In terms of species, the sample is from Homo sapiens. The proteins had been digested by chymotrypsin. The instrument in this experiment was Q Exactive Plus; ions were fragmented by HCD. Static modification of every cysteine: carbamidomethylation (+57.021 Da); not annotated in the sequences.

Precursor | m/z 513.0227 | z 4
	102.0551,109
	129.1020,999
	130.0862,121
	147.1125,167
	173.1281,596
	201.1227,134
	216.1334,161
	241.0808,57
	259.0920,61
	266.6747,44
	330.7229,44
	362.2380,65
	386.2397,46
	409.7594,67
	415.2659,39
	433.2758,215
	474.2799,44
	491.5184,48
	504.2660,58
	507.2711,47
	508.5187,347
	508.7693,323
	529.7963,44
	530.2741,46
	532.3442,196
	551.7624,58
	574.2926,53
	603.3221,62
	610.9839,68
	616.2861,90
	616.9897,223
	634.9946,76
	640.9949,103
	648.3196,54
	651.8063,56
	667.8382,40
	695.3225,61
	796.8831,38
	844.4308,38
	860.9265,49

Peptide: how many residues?
18 amino acid residues.

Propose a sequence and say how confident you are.
SLKKEEEEEEASKVASKK
Estimated confidence: 99%

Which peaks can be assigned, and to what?
- 129.1020: y1-H2O+
- 173.1281: a2+
- 508.5187: p-H2O++++
- 508.7693: p-NH3++++
- 616.9897: y16+++
- 433.2758: y4+
- 532.3442: y5+
- 147.1125: y1+
- 216.1334: SK internal
- 201.1227: b2+
- 130.0862: y1-NH3+
- 102.0551: imm(E)
- 616.2861: b10++
- 634.9946: b17+++
- 409.7594: y8++
- 362.2380: y3+
- 603.3221: y11++
- 695.3225: b12++
- 259.0920: EE internal
- 551.7624: b9++
- 241.0808: EE-H2O internal
- 651.8063: b11++
- 574.2926: y15+++
- 860.9265: y15++
- 386.2397: KKE internal
- 266.6747: y5++
- 529.7963: y10-H2O++
- 474.2799: y9++
- 330.7229: y6++
- 667.8382: y12++
- 415.2659: y4-H2O+
- 796.8831: y14++
- 844.4308: b7+